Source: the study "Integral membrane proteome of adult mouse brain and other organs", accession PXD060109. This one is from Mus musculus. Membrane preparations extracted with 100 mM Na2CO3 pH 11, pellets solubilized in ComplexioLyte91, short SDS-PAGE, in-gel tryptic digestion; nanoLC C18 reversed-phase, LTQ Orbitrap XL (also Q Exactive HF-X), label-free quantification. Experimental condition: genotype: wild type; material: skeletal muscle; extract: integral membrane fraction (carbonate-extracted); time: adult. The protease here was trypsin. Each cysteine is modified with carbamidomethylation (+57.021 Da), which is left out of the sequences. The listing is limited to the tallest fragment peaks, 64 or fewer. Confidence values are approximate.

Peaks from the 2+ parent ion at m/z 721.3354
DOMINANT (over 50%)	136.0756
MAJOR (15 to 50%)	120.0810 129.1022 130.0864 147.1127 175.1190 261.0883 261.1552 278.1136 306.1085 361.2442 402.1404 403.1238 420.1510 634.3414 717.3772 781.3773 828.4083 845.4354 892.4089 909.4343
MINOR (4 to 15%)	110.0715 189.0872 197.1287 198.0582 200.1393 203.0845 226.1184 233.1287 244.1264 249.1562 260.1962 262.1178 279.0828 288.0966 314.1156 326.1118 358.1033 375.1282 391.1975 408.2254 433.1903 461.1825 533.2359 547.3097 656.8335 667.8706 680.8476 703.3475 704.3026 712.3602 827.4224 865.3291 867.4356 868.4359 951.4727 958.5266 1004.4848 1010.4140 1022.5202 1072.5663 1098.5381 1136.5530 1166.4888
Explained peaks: y(1) (147.1127), y(2) (260.1962), y(3) (361.2442), y(5) (547.3097), y(6) (634.3414), y(7) (781.3773), y(8) (909.4343), y(9) (1022.5202), y(10) (1136.5530), b(2) (306.1085), b(3) (420.1510), b(4) (533.2359), y(1)-H2O (129.1022), y(1)-NH3 (130.0864), y(7)-CH4SO (717.3772), y(8)-CH4SO (845.4354), y(8)-NH3 (892.4089), y(9)-CH4SO (958.5266), y(10)-CH4SO (1072.5663), b(2)-H2O (288.0966), b(3)-H2O (402.1404), b(3)-NH3 (403.1238), a(2) (278.1136), int. YNL (391.1975), immonium Y (136.0756)
Shortlist: {"(+27.99)-NYNLQM(+15.99)SGETLK": "80%"}
Observed mass: 1440.656 Da